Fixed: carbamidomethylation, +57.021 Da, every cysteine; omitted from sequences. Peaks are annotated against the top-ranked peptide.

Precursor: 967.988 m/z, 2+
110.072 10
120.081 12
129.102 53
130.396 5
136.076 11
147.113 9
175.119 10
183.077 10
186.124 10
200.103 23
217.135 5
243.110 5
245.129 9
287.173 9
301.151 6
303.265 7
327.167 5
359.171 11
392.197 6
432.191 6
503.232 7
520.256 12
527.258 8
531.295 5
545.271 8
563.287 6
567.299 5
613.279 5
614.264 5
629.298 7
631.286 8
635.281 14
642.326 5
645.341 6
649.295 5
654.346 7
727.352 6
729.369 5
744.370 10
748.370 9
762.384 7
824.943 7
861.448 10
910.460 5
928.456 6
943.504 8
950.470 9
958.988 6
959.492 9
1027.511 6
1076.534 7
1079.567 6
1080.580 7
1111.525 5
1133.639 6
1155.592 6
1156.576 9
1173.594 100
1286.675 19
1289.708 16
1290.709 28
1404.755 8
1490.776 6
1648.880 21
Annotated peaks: y1 = 147.113, y3 = 392.197, y4 = 520.256, y5 = 635.281, y6 = 748.370, y7 = 861.448, y9 = 1076.534, y10 = 1173.594, y11 = 1286.675, y13 = 1490.776, b2 = 200.103, b3 = 301.151, b7 = 649.295, b8 = 762.384, y1-H2O = 129.102, y4-NH3 = 503.232, y10-H2O = 1155.592, y10-NH3 = 1156.576, b2-NH3 = 183.077, b7-H2O = 631.286, b8-H2O = 744.370, b10-H2O = 928.456, p-H2O++ = 958.988, int QN = 243.110, int PSQLLD = 654.346, imm. F = 120.081, p-H2O++ 13C = 959.492
Assignment: AQTGSGFLPSQLLDQNMK
ID confidence: near certain
Next best: none
PTMs: none | Chemical formula: C83H135N23O28S | Matched intensity: 56% | Cleavages seen: 12 of 17 | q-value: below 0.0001 | Organism: Homo sapiens | Order taken from the database: A1-Q2, G4-S5, G6-F7, S10-Q11, N16-M17
Further peaks fit a co-eluting peptide: TGKPFNPLLGETYELVR [z=2] - y1 = 175.119, b3 = 287.173, b5 = 531.295, y9 = 1079.567, y11 = 1289.708

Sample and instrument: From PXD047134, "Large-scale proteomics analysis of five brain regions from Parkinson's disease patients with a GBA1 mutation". Sample origin: Homo sapiens. The sample: material: brain tissue; clinical group: idiopathic Parkinson's disease. Proteins were proteolysed with trypsin. Acquisition: HCD on Q Exactive HF.